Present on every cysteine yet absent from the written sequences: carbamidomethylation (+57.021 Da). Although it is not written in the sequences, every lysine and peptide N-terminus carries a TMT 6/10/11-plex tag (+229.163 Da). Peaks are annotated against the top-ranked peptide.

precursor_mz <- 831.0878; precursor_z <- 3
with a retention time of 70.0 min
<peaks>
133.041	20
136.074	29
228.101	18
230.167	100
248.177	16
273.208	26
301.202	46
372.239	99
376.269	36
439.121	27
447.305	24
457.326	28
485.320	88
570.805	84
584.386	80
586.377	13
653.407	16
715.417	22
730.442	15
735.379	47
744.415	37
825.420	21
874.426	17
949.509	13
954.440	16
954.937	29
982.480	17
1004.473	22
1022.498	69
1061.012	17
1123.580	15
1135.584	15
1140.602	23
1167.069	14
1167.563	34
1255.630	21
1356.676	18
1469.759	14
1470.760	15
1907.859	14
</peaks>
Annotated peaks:
ion	m/z
y1	376.269
y2	447.305
y8	1140.602
y8^2	570.805
y9	1255.630
y10	1356.676
y11	1469.759
y11^2	735.379
y13^2	874.426
y14	1907.859
y14^2	954.440
b1	301.202
b2	372.239
b3	485.320
b4	584.386
b5	744.415
b7	1022.498
b8	1135.584
y3-NH3	586.377
y4-NH3	715.417
y6-NH3	949.509
y8-NH3	1123.580
a1	273.208
a3	457.326
precursor-NH3^3	825.420
internal-CYD	439.121
C(cam) immonium	133.041
Y immonium	136.074
tag ion	230.167
y14^2+i	954.937
y11+i	1470.760
Potential peptides:
* AAIVCYDLTDSSSFERAK (confidence 99%)
Formula: C103[13C]8H177N25[15N]2O35S
Precursor mass error: -16.6 ppm
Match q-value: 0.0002
Protein's organism: Mus musculus

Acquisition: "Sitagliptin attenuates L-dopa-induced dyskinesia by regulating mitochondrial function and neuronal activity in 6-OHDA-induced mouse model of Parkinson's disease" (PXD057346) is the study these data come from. The sample originates from Mus musculus. Sample conditions: run type: fraction series; material: striatum; mixed conditions: vehicle + L-dopa and sitagliptin + L-dopa; fraction: fraction 03. Proteins were digested with trypsin. Mass spectrometer: Orbitrap Exploris 240. Fragmentation method: HCD.